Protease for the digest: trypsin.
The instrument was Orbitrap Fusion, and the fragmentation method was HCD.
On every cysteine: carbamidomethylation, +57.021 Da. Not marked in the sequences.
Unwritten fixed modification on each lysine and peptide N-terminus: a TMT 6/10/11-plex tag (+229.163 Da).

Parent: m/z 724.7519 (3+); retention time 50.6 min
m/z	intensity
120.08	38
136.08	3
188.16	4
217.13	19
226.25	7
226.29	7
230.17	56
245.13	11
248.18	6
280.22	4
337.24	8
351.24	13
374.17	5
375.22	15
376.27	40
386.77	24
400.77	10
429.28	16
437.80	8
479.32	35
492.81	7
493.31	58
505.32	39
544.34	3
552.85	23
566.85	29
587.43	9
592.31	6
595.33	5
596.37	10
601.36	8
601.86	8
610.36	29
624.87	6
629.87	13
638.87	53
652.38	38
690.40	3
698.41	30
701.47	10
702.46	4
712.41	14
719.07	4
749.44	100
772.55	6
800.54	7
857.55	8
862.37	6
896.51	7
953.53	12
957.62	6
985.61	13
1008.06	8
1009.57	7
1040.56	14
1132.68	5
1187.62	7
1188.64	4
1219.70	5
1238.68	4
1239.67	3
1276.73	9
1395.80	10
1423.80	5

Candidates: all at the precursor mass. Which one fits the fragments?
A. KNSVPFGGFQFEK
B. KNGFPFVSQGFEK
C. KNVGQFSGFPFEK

C: KNVGQFSGFPFEK.

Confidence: high, 99%
Peak annotations: imm(F) = 120.08, int FP-CO = 217.13, cleaved tag = 230.17, int FP = 245.13, b2++ = 351.24, int PFE = 374.17, y4++ = 375.22, y1+ = 376.27, b3++ = 400.77, b4++ = 429.28, b5++ = 493.31, y2+ = 505.32, b6++ = 566.85, b1+ = 587.43, b7-H2O++ = 601.36, b7-H2O++ iso1 = 601.86, b7++ = 610.36, b8-H2O++ = 629.87, b8++ = 638.87, y3+ = 652.38, b2+ = 701.47, b9++ = 712.41, p-NH3+++ = 719.07, y4+ = 749.44, b3+ = 800.54, y5+ = 896.51, y6+ = 953.53, a5+ = 957.62, b5+ = 985.61, y7+ = 1040.56, b6+ = 1132.68, y8+ = 1187.62, b8+ = 1276.73, b9+ = 1423.80